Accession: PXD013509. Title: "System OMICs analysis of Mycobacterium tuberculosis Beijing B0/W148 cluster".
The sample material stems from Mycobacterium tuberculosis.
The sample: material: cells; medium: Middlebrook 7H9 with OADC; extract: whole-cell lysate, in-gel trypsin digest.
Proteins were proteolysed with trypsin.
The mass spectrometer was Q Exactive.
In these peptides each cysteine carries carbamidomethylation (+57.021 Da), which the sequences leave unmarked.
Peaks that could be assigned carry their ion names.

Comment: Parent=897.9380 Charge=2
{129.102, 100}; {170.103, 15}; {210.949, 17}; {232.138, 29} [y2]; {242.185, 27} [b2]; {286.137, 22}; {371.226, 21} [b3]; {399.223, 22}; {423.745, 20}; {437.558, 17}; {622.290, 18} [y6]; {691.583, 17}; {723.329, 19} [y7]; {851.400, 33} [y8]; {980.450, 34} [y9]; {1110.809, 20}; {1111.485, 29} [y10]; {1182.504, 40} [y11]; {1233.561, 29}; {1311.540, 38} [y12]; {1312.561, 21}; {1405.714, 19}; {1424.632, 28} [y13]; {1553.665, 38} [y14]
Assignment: LKELEAMEQTGGFEGR
Confidence: 99%
Molecular formula: C76H123N21O27S | Share of listed intensity explained: 53% | Cleavages seen: 10 of 15 | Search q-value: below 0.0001 | Taxon: Mycobacterium tuberculosis | Order not fixed by the main ion series: L1-K2, G11-E14, G15-R16